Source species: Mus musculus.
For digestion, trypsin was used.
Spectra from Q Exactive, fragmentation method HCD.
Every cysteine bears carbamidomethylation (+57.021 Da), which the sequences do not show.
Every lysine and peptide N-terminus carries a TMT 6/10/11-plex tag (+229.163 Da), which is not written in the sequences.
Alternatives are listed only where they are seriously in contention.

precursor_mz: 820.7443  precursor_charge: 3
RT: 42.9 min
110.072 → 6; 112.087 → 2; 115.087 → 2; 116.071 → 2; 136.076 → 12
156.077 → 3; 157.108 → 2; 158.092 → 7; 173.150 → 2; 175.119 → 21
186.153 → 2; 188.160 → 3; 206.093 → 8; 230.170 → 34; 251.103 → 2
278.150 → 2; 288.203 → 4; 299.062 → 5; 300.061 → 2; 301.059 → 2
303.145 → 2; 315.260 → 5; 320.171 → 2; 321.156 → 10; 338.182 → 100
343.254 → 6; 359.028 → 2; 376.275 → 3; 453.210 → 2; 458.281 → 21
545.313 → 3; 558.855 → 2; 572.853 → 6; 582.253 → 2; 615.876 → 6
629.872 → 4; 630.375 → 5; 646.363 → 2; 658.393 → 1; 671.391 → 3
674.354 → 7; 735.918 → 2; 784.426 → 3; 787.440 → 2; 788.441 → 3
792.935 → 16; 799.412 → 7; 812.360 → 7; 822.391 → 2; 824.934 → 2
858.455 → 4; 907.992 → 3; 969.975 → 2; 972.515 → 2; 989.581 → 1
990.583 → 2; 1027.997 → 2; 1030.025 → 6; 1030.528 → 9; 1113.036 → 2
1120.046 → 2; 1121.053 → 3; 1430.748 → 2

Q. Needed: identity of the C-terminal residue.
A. That is arginine (R).

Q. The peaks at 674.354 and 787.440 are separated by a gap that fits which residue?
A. For a gap of 113.086, the match is leucine or isoleucine (L/I), with residue mass 113.084.

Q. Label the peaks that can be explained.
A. 175.119 -> y1 +R | 338.182 -> y2 +Y | 453.210 -> y3 +D | 582.253 -> y4 +E | 812.360 -> y6 +MV | 343.254 -> b1 +L | 458.281 -> b2 +D | 545.313 -> b3 +S | 674.354 -> b4 +E | 787.440 -> b5 +L | 572.853 -> b6++ +K | 629.872 -> b7++ +N | 824.934 -> b10++ +M[+15.9949]QD | 157.108 -> y1-H2O | 158.092 -> y1-NH3 | 320.171 -> y2-H2O | 321.156 -> y2-NH3 | 315.260 -> a1 | 646.363 -> a4 | 799.412 -> p-CH4SO+++ | 112.087 -> R-NH3 immonium | 136.076 -> Y immonium | 230.170 -> intact tag | 630.375 -> b7++ isotope

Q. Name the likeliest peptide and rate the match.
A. LDSELKNM[+15.9949]QDMVEDYR - very high